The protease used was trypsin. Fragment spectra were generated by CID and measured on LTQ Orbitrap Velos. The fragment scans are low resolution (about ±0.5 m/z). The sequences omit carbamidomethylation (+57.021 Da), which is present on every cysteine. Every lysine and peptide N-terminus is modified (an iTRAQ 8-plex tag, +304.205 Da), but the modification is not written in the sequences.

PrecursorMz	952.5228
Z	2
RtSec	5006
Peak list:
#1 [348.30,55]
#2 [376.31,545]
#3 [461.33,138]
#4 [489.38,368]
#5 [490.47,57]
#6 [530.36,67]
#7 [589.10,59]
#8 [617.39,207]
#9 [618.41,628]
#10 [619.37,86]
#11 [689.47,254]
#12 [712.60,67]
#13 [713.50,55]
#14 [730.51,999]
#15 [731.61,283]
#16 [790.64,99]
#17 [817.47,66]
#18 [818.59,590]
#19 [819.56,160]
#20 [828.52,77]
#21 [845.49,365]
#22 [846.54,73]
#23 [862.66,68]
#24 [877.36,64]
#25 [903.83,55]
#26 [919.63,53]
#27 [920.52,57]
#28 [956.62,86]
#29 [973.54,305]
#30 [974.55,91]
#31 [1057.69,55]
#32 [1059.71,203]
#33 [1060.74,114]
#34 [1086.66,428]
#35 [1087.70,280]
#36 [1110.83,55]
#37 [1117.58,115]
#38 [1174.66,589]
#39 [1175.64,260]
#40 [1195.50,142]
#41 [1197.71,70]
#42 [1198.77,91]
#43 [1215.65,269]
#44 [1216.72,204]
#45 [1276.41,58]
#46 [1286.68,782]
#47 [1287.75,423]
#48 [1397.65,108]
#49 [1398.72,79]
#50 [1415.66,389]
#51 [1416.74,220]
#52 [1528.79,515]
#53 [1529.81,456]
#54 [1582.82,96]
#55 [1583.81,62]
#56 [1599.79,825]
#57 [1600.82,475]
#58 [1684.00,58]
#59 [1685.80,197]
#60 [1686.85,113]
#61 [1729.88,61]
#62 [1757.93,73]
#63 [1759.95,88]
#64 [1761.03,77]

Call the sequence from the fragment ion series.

Since the precursor at m/z 952.5228 has charge 2+, its neutral mass is 1903.031 Da.

y ions: C-terminus first, starting mass water plus a proton (19.018):
y ion 530.36: +511.34 = a gap of unknown composition
y ion 617.39: +87.03 = S
y ion 730.51: +113.12 = L/I
y ion 845.49: +114.98 = D
y ion 973.54: +128.05 = Q
y ion 1086.66: +113.12 = L/I
y ion 1215.65: +128.99 = E
y ion 1286.68: +71.03 = A
y ion 1415.66: +128.98 = E
y ion 1528.79: +113.13 = L/I
The last y ion falls 375.25 short of MH+, which corresponds to A with the terminal +304.21

Reading the b ions from the N-terminus, with a proton (1.007) as the start:
b1 376.31: +375.30 = A with the terminal +304.21
b2 489.38: +113.07 = L/I
b3 618.41: +129.03 = E
b4 689.47: +71.06 = A
b5 818.59: +129.12 = E
b7 1059.71: +241.12 = possibly L/I + Q
b8 1174.66: +114.95 = D
b ion 1729.88: +555.22 = a gap of unknown composition
Last b -> MH+ - H2O (whole peptide): 156.15 = R

Given the precursor mass, the b ion at 1729.88 and the y ion at 530.36 break bonds that are 355.19 apart: a gap of unknown composition

Partial sequence: ALEAELQDLS<355.19>R. Any L could be I.

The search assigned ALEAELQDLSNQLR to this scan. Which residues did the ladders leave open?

- NQL: calculated 355.186, observed 355.19
Total: 1903.032 Da calculated, 1903.031 Da from the precursor.

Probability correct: 0.99
Annotated peaks: [(348.30, "a1"), (376.31, "b1"), (461.33, "a2"), (489.38, "b2"), (490.47, "b2 isotope"), (530.36, "y4"), (617.39, "y5"), (618.41, "b3"), (619.37, "b3 isotope"), (689.47, "b4"), (712.60, "y6-H2O"), (730.51, "y6"), (731.61, "y6 isotope"), (790.64, "a5"), (818.59, "b5"), (819.56, "b5 isotope"), (828.52, "y7-NH3"), (845.49, "y7"), (846.54, "y7 isotope"), (973.54, "y8"), (974.55, "y8 isotope"), (1059.71, "b7"), (1060.74, "b7 isotope"), (1086.66, "y9"), (1087.70, "y9 isotope"), (1174.66, "b8"), (1175.64, "b8 isotope"), (1197.71, "y10-H2O"), (1215.65, "y10"), (1216.72, "y10 isotope"), (1286.68, "y11"), (1397.65, "y12-H2O"), (1415.66, "y12"), (1416.74, "y12 isotope"), (1528.79, "y13"), (1529.81, "y13 isotope"), (1729.88, "b13")]